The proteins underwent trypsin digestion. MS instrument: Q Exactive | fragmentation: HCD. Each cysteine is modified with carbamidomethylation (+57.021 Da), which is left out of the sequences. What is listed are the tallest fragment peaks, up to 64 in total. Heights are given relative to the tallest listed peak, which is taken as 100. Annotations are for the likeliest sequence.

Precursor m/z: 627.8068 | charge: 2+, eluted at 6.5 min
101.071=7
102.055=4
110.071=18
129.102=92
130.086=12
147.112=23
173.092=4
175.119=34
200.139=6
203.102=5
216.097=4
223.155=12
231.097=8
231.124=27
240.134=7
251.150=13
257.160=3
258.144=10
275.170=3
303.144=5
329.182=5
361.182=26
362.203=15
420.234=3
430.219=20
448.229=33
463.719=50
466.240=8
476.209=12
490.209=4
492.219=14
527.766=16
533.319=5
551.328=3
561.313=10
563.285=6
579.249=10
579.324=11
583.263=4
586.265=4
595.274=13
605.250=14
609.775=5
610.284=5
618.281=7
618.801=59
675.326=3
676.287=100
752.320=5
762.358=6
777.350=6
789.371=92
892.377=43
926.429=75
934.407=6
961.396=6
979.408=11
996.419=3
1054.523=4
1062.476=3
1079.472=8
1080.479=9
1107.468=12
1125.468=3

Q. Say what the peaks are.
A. y_1 (175.119); y_3 (361.182); y_4 (476.209); y_5 (605.250); y_6 (676.287); y_7 (789.371); y_8 (926.429); y_8 2+ (463.719); y_9 (1054.523); y_9 2+ (527.766); y_10 2+ (563.285); b_3 (329.182); b_4 (466.240); b_5 (579.324); b_4-H2O (448.229); b_5-H2O (561.313); b_10-H2O (1062.476); a_1 (102.055); a_2 (173.092); a_5 (551.328); precursor-H2O 2+ (618.801); internal AK (200.139); internal HI-CO (223.155); internal HI (251.150); Imm-H (110.071)

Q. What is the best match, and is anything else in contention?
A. EAKHIAEDADR
How sure: 0.99

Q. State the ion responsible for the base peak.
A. The ion observed at m/z 676.287 is y_6. It represents the last 6 residues (AEDADR), charge 1+.

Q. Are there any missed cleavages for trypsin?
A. 1, located after K3.